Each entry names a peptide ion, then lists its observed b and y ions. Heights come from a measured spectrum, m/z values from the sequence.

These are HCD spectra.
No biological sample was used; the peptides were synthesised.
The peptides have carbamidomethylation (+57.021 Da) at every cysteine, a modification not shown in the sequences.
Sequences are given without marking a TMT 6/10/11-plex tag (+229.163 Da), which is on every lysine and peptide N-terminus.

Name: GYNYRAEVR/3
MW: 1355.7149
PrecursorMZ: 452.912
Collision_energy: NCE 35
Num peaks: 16
175.119 619 y1
274.187 999 y2
287.192 170 b1
315.688 20 y5 2+
397.219 50 y6 2+
403.230 140 y3
442.235 220 b5 2+
450.255 370 b2
454.241 30 y7 2+
474.267 529 y4
477.753 80 b6 2+
535.773 40 y8 2+
542.275 829 b7 2+
564.298 619 b3
591.809 140 b8 2+
727.361 170 b4

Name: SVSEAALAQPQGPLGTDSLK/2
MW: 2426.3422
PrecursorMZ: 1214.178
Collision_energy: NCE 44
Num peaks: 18
317.202 470 b1
376.276 430 y1
416.271 300 b2
489.360 130 y2
503.303 270 b3
576.392 370 y3
632.345 889 b4
691.419 90 y4
703.382 979 b5
774.419 999 b6
792.466 50 y5
849.488 140 y6
887.504 390 b7
958.541 170 b8
1059.625 60 y8
1086.599 70 b9
1116.646 90 y9
1341.758 50 y11

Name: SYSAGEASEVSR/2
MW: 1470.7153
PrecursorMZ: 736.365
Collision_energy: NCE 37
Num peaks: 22
175.119 979 y1
262.151 220 y2
317.202 849 b1
361.219 669 y3
480.266 470 b2
490.262 90 y4
567.298 529 b3
577.294 130 y5
638.335 519 b4
648.331 779 y6
695.356 460 b5
777.374 100 y7
824.399 999 b6
834.395 400 y8
895.436 460 b7
905.432 390 y9
982.468 410 b8
992.464 679 y10
1111.510 819 b9
1155.528 569 y11
1210.579 210 b10
1297.611 310 b11

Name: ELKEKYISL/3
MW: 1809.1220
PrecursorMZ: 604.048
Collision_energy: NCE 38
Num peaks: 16
132.102 151 y1
219.134 454 y2
332.218 61 y3
359.213 999 b1
415.281 333 b3 2+
472.297 272 b2
479.802 666 b4 2+
658.431 182 b5 2+
669.924 303 y7 2+
726.466 575 y8 2+
739.963 303 b6 2+
796.505 91 b7 2+
840.021 30 b8 2+
852.539 182 y5
958.597 61 b4
981.582 121 y6

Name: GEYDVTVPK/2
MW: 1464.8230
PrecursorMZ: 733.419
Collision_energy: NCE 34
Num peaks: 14
287.192 40 b1
376.276 70 y1
416.234 150 b2
473.328 999 y2
572.397 80 y3
579.298 50 b3
673.445 90 y4
694.325 390 b4
772.513 120 y5
793.393 100 b5
887.540 20 y6
894.441 180 b6
993.509 160 b7
1050.603 20 y7

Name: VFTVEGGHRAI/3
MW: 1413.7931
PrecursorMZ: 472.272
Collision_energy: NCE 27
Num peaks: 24
132.102 10 y1
203.139 10 y2
248.653 100 y4 2+
277.164 100 y5 2+
305.675 450 y6 2+
329.239 90 b1
359.240 80 y3
370.196 290 y7 2+
419.730 90 y8 2+
470.254 10 y9 2+
476.307 280 b2
496.299 110 y4
528.787 10 b8 2+
553.320 150 y5
577.355 999 b3
606.838 30 b9 2+
610.342 799 y6
642.357 20 b10 2+
676.423 450 b4
739.385 529 y7
805.466 90 b5
838.453 40 y8
862.487 20 b6
919.509 20 b7

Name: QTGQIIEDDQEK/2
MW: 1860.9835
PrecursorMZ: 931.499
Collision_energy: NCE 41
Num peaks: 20
358.229 729 b1
376.276 539 y1
459.276 230 b2
505.318 220 y2
516.298 300 b3
633.377 390 y3
644.357 999 b4
748.404 230 y4
757.441 420 b5
863.431 140 y5
870.525 150 b6
992.473 140 y6
999.567 60 b7
1105.557 130 y7
1114.594 110 b8
1218.641 50 y8
1229.621 120 b9
1357.680 20 b10
1403.722 30 y10
1504.769 30 y11

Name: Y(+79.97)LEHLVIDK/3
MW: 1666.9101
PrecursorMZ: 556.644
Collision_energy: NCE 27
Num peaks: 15
376.276 200 y1
408.773 20 y5 2+
426.696 999 b4 2+
477.303 50 y6 2+
483.238 979 b5 2+
491.303 390 y2
532.773 969 b6 2+
589.315 180 b7 2+
604.387 799 y3
646.828 90 b8 2+
703.455 529 y4
715.327 70 b3
816.539 110 y5
852.385 110 b4
965.469 10 b5

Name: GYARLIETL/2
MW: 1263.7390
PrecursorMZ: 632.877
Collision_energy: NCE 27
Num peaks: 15
132.102 90 y1
233.150 290 y2
287.192 80 b1
339.200 130 b4 2+
362.192 60 y3
395.742 110 b5 2+
450.255 80 b2
452.284 140 b6 2+
516.806 979 b7 2+
521.292 60 b3
567.329 999 b8 2+
815.499 50 y7
903.561 40 b6
1032.604 50 b7
1133.652 50 b8

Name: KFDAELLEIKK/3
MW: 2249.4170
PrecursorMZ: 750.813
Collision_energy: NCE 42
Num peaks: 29
294.218 50 b1 2+
367.270 90 y2 2+
376.276 999 y1
423.812 210 y3 2+
425.265 679 b3 2+
460.784 120 b4 2+
488.334 120 y4 2+
525.305 769 b5 2+
544.876 100 y5 2+
581.847 300 b6 2+
587.428 440 b1
601.418 80 y6 2+
638.389 110 b7 2+
701.458 50 y8 2+
702.911 180 b8 2+
733.534 330 y2
759.453 50 b9 2+
846.618 220 y3
849.523 619 b3
920.561 100 b4
938.082 60 b10 2+
975.660 200 y4
1049.603 360 b5
1088.744 100 y5
1162.687 180 b6
1275.771 140 b7
1401.908 60 y8
1404.814 170 b8
1517.898 60 b9

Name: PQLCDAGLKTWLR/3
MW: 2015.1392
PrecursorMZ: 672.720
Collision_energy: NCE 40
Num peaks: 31
175.119 879 y1
288.203 80 y2
327.223 20 b1
455.282 440 b2
466.798 50 y5 2+
474.282 100 y3
523.340 80 y6 2+
551.850 70 y7 2+
568.366 280 b3
575.330 140 y4
587.369 999 y8 2+
644.882 120 y9 2+
721.416 220 b9 2+
724.898 90 y10 2+
728.396 120 b4
771.939 180 b10 2+
781.440 120 y11 2+
843.423 769 b5
845.469 70 y12 2+
864.979 110 b11 2+
914.460 80 b6
921.521 220 b12 2+
932.588 100 y5
971.482 170 b7
1084.566 110 b8
1102.693 150 y7
1173.731 260 y8
1288.757 110 y9
1448.788 150 y10
1561.872 100 y11
1689.931 50 y12